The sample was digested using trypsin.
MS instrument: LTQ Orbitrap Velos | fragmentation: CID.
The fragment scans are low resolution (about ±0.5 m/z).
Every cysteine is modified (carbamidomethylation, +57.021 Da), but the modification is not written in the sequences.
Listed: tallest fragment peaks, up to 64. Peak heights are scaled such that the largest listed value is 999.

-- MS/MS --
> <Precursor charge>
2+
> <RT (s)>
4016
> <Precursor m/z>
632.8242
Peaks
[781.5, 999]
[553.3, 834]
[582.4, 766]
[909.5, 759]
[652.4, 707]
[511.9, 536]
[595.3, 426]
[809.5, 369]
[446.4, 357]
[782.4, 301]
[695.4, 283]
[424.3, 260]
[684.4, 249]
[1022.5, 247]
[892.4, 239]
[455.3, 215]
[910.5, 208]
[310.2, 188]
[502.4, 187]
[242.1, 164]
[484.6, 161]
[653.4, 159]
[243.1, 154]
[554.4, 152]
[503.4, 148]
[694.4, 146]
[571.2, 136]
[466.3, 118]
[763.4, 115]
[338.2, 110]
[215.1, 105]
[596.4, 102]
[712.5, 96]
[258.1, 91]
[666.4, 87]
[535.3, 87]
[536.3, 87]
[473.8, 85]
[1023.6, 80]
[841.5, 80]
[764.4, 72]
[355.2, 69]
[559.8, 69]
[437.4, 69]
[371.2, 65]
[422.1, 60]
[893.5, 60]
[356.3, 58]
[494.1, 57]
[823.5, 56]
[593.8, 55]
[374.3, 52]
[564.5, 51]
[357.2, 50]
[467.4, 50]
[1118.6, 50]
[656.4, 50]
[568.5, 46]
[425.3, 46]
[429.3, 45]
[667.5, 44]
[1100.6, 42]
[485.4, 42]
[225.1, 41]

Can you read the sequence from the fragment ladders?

The neutral mass calculated from the precursor m/z 632.8242 and charge 2+ is 1263.634 Da.

Stepping through the y ions from the C-terminus, beginning from water plus a proton (19.018):
y2 310.2: +291.2 = a gap (could be C(+57.02) + M, or K/Q + Y, in either order)
y3 424.3: +114.1 = N
y4 553.3: +129.0 = E
y5 652.4: +99.1 = V
y6 781.5: +129.1 = E
y7 909.5: +128.0 = K/Q
y8 1022.5: +113.0 = L/I
End of the y ladder to MH+: 242.1 = a gap (could be E + L/I, or K/Q + N, in either order)

Starting from a proton (1.007), the b series reads from the N-terminus:
b(n) 356.3: +355.3 = an open gap
b(n) 712.5: +356.2 = an open gap
b(n) 841.5: +129.0 = E
End of the b ladder to MH+ - H2O: 405.1 = an open gap

Result: {242.1}L(K/Q)EVEN{291.2}, incomplete where a mass is shown. L = Leu or Ile.

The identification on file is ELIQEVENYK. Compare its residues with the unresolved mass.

- EL: calculated 242.127, observed 242.1
- YK: calculated 291.158, observed 291.2
Total: 1263.635 Da calculated, 1263.634 Da from the precursor.

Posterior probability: 0.99
Matched peaks: 310.2 y2, 424.3 y3, 553.3 y4, 652.4 y5, 781.5 y6, 909.5 y7, 455.3 y7^2, 1022.5 y8, 511.9 y8^2, 568.5 y9^2, 356.3 b3, 712.5 b6, 841.5 b7, 535.3 y4-H2O, 763.4 y6-H2O, 892.4 y7-NH3, 446.4 y7-H2O^2, 225.1 b2-H2O, 338.2 b3-H2O, 466.3 b4-H2O, 595.3 b5-H2O, 694.4 b6-H2O, 695.4 b6-NH3, 823.5 b7-H2O, 1100.6 b9-H2O, 215.1 a2, 425.3 y3 iso1, 554.4 y4 iso1, 596.4 b5-H2O iso1, 653.4 y5 iso1, 782.4 y6 iso1, 893.5 y7-NH3 iso1, 910.5 y7 iso1, 1023.6 y8 iso1